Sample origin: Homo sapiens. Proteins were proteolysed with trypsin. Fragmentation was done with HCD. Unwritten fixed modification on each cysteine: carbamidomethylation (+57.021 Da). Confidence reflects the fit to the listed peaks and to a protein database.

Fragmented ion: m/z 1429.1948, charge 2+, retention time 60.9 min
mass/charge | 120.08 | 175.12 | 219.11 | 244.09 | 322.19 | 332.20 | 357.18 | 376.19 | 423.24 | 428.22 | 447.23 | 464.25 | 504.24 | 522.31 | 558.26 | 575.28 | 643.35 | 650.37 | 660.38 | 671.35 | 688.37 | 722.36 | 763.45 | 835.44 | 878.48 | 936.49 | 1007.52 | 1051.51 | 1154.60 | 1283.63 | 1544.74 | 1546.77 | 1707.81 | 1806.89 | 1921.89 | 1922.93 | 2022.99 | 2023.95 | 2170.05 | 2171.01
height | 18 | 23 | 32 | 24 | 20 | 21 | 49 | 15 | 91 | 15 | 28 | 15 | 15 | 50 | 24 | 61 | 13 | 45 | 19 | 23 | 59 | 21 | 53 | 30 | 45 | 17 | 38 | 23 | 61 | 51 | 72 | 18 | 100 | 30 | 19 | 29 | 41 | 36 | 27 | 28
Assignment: AFIDQLFTDVYNFEFEDLQVTFR
Confidence: 0.99
Modifications: none | Precursor error: +3.6 ppm | Backbone bonds with an ion: 20 of 22 | Organism: Homo sapiens | Precursor neutral mass: 2856.375 Da
Fragment annotation:
Imm-F 120.08
y1 175.12
b2 219.11
internal DQ 244.09
y2 322.19
b3 332.20
internal IDQ 357.18
internal FID 376.19
y3 423.24
b4 447.23
y4 522.31
b5-NH3 558.26
b5 575.28
y5 650.37
a6 660.38
b6-NH3 671.35
b6 688.37
y6 763.45
b7 835.44
y7 878.48
b8 936.49
y8 1007.52
b9 1051.51
y9 1154.60
y10 1283.63
y12 1544.74
y13 1707.81
y14 1806.89
y15 1921.89
y17 2170.05